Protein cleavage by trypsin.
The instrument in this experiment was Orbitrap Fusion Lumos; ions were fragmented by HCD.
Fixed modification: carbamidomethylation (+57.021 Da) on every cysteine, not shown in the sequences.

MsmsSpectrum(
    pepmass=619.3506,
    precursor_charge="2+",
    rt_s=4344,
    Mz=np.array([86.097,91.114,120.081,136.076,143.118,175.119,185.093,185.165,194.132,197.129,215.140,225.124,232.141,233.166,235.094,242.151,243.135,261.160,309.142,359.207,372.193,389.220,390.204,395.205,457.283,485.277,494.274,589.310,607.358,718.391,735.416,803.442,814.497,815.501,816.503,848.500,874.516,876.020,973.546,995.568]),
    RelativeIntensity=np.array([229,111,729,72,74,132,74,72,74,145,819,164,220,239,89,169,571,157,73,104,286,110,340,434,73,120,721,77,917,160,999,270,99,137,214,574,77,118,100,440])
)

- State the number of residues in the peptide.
  10 residues.

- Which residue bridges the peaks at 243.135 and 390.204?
  The observed gap, 147.069, agrees with the residue mass of phenylalanine (F), 147.068.

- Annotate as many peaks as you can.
  y1 +R 175.119, y2 +G 232.141, y3 +Y 395.205, y4 +V 494.274, y5 +I 607.358, y6 +Q 735.416, y7 +L 848.500, y8 +F 995.568, b2 +EL 243.135, b3 +F 390.204, y6-17 718.391, b2-18 225.124, b3-18 372.193, b4-18 485.277, a2 215.140, LF-28 internal 233.166, LQ internal 242.151, LF internal 261.160, FLQ internal 389.220, imm(L/I) 86.097, imm(F) 120.081, imm(Y) 136.076

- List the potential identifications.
  ELFLQIVYGR (0.99)

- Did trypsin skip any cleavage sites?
  None.

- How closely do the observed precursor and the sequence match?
  m/z (calc) = 619.3506; error = 0.0 ppm.

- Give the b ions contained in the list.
  b2 and b3.